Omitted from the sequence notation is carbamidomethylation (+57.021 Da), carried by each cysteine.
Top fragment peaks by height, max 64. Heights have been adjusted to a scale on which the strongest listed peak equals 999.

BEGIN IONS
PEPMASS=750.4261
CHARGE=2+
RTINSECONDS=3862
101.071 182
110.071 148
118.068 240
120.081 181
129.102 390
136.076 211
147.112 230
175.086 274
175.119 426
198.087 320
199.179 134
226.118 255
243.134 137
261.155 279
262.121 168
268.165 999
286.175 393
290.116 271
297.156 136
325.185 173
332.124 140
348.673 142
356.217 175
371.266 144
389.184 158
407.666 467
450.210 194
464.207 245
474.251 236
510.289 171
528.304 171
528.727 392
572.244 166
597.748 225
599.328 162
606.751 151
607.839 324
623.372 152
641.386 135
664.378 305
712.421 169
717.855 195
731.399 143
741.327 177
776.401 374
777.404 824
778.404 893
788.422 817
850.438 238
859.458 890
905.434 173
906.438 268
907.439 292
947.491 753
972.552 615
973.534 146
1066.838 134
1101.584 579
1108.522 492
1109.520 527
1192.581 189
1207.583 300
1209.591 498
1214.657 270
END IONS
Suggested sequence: ATLLELAGENKVNK, 99%
Modified residues: none; Molecular formula: C65H114N18O22; Theoretical neutral mass: 1498.8355 Da; Explained intensity: 36%; Backbone bonds with an ion: 9 of 13; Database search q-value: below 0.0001; Neutral mass: 1498.838 Da; Order not fixed by the main ion series: A1-T2, E9-V12
Peak labels: 129.102 is y1-H2O; 147.112 is y1; 261.155 is y2; 268.165 is b3-H2O; 286.175 is b3; 356.217 is internal LLE; 510.289 is b5-H2O; 528.304 is b5; 599.328 is y11-NH3(2+); 607.839 is y11(2+); 623.372 is b6-H2O; 641.386 is b6; 664.378 is y12(2+); 712.421 is b7; 731.399 is y6; 788.422 is y7; 859.458 is y8; 972.552 is y9; 1101.584 is y10

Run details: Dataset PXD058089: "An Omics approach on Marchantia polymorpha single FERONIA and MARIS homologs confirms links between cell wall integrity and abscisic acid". The sample originates from Marchantia polymorpha. Protease used: trypsin. Acquisition: HCD on Q Exactive Plus.